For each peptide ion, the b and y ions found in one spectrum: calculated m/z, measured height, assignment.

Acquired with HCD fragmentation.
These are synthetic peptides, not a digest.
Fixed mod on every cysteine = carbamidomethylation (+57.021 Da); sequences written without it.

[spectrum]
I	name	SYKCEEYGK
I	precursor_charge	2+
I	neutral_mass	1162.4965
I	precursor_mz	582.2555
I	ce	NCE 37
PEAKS
* 147.113;39 y1+
* 204.134;65 y2+
* 251.103;8 b2+
* 367.198;59 y3+
* 379.198;3 b3+
* 457.208;35 y7++
* 496.240;25 y4+
* 538.740;6 y8++
* 539.228;14 b4+
* 625.283;26 y5+
* 668.271;6 b5+
* 785.313;100 y6+
* 797.313;8 b6+
* 913.408;62 y7+
* 1076.472;2 y8+

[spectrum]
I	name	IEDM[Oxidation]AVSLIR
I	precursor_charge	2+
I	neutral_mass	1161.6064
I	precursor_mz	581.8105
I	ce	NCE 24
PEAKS
* 175.119;13 y1+
* 243.134;58 b2+
* 288.203;10 y2+
* 358.161;13 b3+
* 401.287;8 y3+
* 403.234;3 y7++
* 460.747;26 y8++
* 488.319;62 y4+
* 505.196;9 b4+
* 525.268;14 y9++
* 576.233;11 b5+
* 587.388;35 y5+
* 658.425;36 y6+
* 675.302;11 b6+
* 762.334;2 b7+
* 805.460;15 y7+
* 875.418;3 b8+
* 920.487;100 y8+
* 988.502;3 b9+
* 1049.530;24 y9+

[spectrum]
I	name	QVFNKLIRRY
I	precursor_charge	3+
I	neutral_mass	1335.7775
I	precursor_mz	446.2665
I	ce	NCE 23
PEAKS
* 182.081;7 y1+
* 228.134;7 b2+
* 360.729;2 y5++
* 424.777;3 y6++
* 481.798;15 y7++
* 555.333;100 y8++
* 604.867;17 y9++

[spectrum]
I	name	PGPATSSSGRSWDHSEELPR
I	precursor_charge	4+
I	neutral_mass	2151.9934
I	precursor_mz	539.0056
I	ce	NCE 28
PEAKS
* 155.081;36 b2+
* 175.119;3 y1+
* 252.134;2 b3+
* 272.172;5 y2+
* 323.171;3 b4+
* 365.690;2 y6++
* 385.256;6 y3+
* 434.220;10 y7++
* 475.216;9 b14+++
* 491.733;5 y8++
* 493.239;2 b11++
* 504.227;9 b15+++
* 511.251;6 b6+
* 514.298;14 y4+
* 519.246;3 y13+++
* 547.241;5 b16+++
* 577.268;12 y15+++
* 610.950;32 y16+++
* 634.629;28 y17+++
* 643.341;17 y5+
* 643.792;19 b13++
* 666.980;73 y18+++
* 685.987;100 y19+++
* 706.339;3 y11++
* 712.321;6 b14++
* 730.373;23 y6+
* 734.850;3 y12++
* 778.366;6 y13++
* 821.882;9 y14++
* 865.398;25 y15++
* 867.432;3 y7+
* 915.922;22 y16++
* 951.440;14 y17++

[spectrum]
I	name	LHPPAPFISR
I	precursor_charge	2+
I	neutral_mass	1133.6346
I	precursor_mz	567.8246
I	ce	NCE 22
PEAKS
* 175.119;1 y1+
* 251.150;64 b2+
* 310.182;1 y5++
* 348.203;2 b3+
* 394.227;1 y7++
* 442.753;100 y8++
* 511.283;3 y9++
* 619.356;1 y5+
* 787.446;5 y7+
* 884.499;84 y8+

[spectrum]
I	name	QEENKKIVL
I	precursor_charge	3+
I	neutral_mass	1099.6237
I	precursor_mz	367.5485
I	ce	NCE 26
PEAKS
* 132.102;100 y1+
* 231.170;20 y2+
* 258.108;3 b2+
* 300.726;2 y5++
* 357.747;18 y6++
* 422.269;9 y7++
* 435.738;3 b7++
* 472.349;6 y4+
* 486.790;9 y8++
* 600.444;3 y5+
* 629.289;4 b5+
* 714.487;2 y6+

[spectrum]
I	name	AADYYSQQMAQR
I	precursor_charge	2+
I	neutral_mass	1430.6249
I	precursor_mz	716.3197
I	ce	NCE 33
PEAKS
* 143.081;17 b2+
* 175.119;13 y1+
* 258.108;56 b3+
* 303.178;9 y2+
* 374.215;19 y3+
* 381.190;1 y6++
* 421.172;8 b4+
* 505.255;18 y4+
* 584.235;3 b5+
* 587.769;1 y9++
* 633.314;23 y5+
* 671.267;1 b6+
* 761.372;24 y6+
* 799.326;1 b7+
* 848.404;100 y7+
* 927.384;1 b8+
* 1011.468;61 y8+
* 1174.531;13 y9+
* 1289.558;9 y10+

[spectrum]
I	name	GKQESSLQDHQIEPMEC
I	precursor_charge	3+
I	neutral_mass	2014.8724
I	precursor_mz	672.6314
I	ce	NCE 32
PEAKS
* 179.048;100 y1+
* 186.124;11 b2+
* 308.091;13 y2+
* 314.182;6 b3+
* 439.132;3 y3+
* 443.225;4 b4+
* 530.257;3 b5+
* 536.184;15 y4+
* 555.762;4 b10++
* 617.289;1 b6+
* 619.792;24 b11++
* 676.334;15 b12++
* 730.373;2 b7+
* 740.855;44 b13++
* 789.381;12 b14++
* 854.902;13 b15++
* 919.423;8 b16++
* 973.458;4 b9+
* 1110.517;6 b10+
* 1238.576;4 b11+
* 1351.660;4 b12+
* 1480.703;7 b13+

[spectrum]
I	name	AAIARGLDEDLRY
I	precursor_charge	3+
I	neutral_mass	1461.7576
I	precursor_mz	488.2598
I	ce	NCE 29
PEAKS
* 143.081;11 b2+
* 182.081;2 y1+
* 256.166;1 b3+
* 338.182;2 y2+
* 451.266;27 y3+
* 540.325;1 b6+
* 566.293;6 y4+
* 568.788;3 y9++
* 604.307;49 y10++
* 653.409;1 b7+
* 660.849;100 y11++
* 695.336;7 y5+
* 696.367;31 y12++
* 768.436;1 b8+
* 810.363;4 y6+
* 980.468;2 y8+

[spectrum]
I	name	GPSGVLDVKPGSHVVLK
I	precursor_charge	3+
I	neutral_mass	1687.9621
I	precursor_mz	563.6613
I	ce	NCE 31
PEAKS
* 147.113;29 y1+
* 155.081;46 b2+
* 242.114;19 b3+
* 260.197;18 y2+
* 299.135;8 b4+
* 359.265;5 y3+
* 398.203;17 b5+
* 418.753;41 y8++
* 482.801;13 y9++
* 511.287;6 b6+
* 532.335;19 y10++
* 589.848;18 y11++
* 616.325;7 b13++
* 626.314;8 b7+
* 646.390;65 y12++
* 695.924;14 y13++
* 724.435;43 y14++
* 739.446;5 y7+
* 767.951;100 y15++
* 836.499;64 y8+
* 964.594;9 y9+

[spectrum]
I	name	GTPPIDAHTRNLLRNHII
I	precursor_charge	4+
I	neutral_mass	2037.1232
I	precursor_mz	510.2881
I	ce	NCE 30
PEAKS
* 132.102;100 y1+
* 159.076;9 b2+
* 245.186;5 y2+
* 256.129;1 b3+
* 466.266;2 b5+
* 486.620;2 y12+++
* 523.773;2 b10++
* 562.657;2 y14+++
* 580.794;7 b11++
* 581.293;3 b6+
* 595.008;32 y15+++
* 625.378;1 y10++
* 627.359;53 y16+++
* 729.426;3 y12++
* 786.940;6 y13++
* 843.482;5 y14++
* 892.008;7 y15++
* 1046.538;2 b10+

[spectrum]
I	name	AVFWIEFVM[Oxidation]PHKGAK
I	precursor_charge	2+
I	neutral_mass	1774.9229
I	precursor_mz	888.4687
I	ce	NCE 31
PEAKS
* 147.113;11 y1+
* 171.113;37 b2+
* 218.150;5 y2+
* 275.171;33 y3+
* 318.181;100 b3+
* 403.266;25 y4+
* 504.261;65 b4+
* 540.325;15 y5+
* 580.300;5 y10++
* 617.345;19 b5+
* 636.842;14 y11++
* 637.378;96 y6+
* 729.882;24 y12++
* 746.387;18 b6+
* 784.413;35 y7+
* 803.416;33 y13++
* 883.482;32 y8+
* 893.456;9 b7+
* 992.524;6 b8+
* 1030.550;50 y9+
* 1159.593;88 y10+
* 1272.677;56 y11+
* 1458.756;19 y12+
* 1605.825;4 y13+